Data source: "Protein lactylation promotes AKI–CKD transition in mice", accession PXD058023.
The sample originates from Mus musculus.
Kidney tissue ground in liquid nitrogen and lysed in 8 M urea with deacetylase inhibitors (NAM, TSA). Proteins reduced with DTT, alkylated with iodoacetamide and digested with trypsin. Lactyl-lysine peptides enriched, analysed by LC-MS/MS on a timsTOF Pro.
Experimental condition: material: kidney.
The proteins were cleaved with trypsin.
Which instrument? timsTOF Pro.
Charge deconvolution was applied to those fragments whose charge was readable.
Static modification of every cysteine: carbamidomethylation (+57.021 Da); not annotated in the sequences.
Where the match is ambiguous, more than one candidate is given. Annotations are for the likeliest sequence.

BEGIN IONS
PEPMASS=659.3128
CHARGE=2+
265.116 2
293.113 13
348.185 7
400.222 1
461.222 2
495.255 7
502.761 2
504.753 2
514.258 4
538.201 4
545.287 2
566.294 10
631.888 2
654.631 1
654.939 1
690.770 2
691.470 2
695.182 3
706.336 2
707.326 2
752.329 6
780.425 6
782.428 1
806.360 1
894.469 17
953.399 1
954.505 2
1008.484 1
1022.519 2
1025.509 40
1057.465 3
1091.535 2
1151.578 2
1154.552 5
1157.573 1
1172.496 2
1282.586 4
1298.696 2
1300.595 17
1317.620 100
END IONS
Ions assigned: {"1317.620": "precursor", "1025.509": "y8", "894.469": "y7", "293.113": "b2", "566.294": "y5", "348.185": "y3", "495.255": "y4", "780.425": "y6", "752.329": "b5", "1154.552": "y9", "538.201": "b4", "1057.465": "b8", "265.116": "a2", "400.222": "int(NK[hydroxyisobutyryl]A)", "1008.484": "y8-NH3"}
Peptide: YEMNK[hydroxyisobutyryl]AFSNK
Chance of being right: 90%
Mods: hydroxyisobutyrylation on K5; Monoisotopic mass: 1316.6071 Da; Mass error: +3.0 ppm; Intensity explained: 78%; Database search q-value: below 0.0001; Source protein: Complement C3 (C3, P01027); Position in protein: 1432-1441; Observed mass: 1316.611 Da